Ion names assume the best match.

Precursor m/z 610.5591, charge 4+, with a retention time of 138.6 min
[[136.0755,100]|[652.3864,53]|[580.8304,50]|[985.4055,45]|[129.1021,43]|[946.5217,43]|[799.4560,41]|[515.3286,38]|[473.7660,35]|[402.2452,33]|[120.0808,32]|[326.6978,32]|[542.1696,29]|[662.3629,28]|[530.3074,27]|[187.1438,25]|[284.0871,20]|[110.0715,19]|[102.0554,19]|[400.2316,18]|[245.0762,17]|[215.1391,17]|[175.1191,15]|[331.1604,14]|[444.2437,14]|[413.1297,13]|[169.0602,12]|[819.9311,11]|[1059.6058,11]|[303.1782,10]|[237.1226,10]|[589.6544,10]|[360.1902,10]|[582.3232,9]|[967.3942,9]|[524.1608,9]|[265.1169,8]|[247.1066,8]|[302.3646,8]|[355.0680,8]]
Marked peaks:
* 102.0554 = a1
* 110.0715 = imm(H)
* 120.0808 = imm(F)
* 136.0755 = imm(Y)
* 169.0602 = b2-H2O
* 175.1191 = y1
* 187.1438 = TL-CO internal
* 215.1391 = TL internal
* 237.1226 = YT-CO internal
* 245.0762 = DE internal
* 247.1066 = YT-H2O internal
* 265.1169 = YT internal
* 284.0871 = b3-H2O
* 303.1782 = y2
* 326.6978 = y5 2+
* 331.1604 = KSD internal
* 400.2316 = y6 2+
* 402.2452 = y3
* 413.1297 = b4-H2O
* 444.2437 = IKSD internal
* 473.7660 = y7 2+
* 515.3286 = y4
* 530.3074 = y8 2+
* 542.1696 = b5-H2O
* 580.8304 = y9 2+
* 589.6544 = y14 3+
* 652.3864 = y5
* 662.3629 = y10 2+
* 799.4560 = y6
* 819.9311 = y13 2+
* 946.5217 = y7
* 985.4055 = b9-H2O
* 1059.6058 = y8
Best hit: EGDEEIKSDIYTLFFHIVQR
Chance of being right: 99%
PTMs: none | Formula: C111H167N27O35 | Intensity explained: 90% | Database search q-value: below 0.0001 | Observed mass: 2438.207 Da

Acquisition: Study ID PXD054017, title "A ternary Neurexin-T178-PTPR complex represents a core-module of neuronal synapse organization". Species in the dataset: Mus musculus and Rattus norvegicus. Cleavage enzyme: trypsin. MS2 fragmentation method: HCD.